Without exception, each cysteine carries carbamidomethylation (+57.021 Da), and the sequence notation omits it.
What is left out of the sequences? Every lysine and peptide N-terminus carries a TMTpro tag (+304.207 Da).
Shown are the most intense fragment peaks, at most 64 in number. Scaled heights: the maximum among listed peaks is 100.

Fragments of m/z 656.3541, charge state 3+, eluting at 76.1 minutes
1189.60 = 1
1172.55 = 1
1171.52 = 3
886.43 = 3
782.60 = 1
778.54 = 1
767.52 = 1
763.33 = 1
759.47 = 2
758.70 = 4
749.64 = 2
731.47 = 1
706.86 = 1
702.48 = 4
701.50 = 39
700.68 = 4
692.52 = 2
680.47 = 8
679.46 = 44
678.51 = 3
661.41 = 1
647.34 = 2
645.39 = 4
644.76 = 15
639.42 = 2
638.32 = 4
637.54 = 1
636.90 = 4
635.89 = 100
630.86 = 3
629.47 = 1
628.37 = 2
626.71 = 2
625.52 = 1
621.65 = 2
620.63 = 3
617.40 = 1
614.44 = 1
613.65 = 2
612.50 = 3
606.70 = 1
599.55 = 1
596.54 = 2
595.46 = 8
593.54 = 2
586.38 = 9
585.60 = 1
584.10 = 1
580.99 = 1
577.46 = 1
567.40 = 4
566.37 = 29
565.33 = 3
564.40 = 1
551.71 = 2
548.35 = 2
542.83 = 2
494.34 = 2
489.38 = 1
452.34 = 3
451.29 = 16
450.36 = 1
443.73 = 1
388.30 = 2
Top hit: TMYWTDSVLDK (99%)
Modified residues: only the fixed ones
Precursor mass error: +1.9 ppm
Share of listed intensity explained: 76%
Bonds covered: 6 of 10
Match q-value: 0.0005
Peak labels:
- 451.29: y1
- 452.34: y1 iso1
- 548.35: y2-H2O
- 551.71: b6 2+
- 566.37: y2
- 567.40: y2 iso1
- 586.38: b7-H2O 2+
- 595.46: b7 2+
- 635.89: b8-H2O 2+
- 644.76: b8 2+
- 679.46: y3
- 680.47: y3 iso1
- 692.52: b9-H2O 2+
- 701.50: b9 2+
- 886.43: b4
- 1171.52: b7-H2O
- 1172.55: b7-H2O iso1

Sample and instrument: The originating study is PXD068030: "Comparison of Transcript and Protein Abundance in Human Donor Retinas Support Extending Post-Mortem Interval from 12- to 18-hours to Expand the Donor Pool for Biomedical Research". The sample material stems from Homo sapiens. Sample details: material: retina (macular punch inferior to fovea); mixed in multiplex: post-mortem interval 12 h and 18 h, 7 donors; fraction: high pH fraction 30% acetonitrile. Digestion enzyme: trypsin. Measured on Orbitrap Eclipse (CID). Fragment tolerance: 0.5 m/z.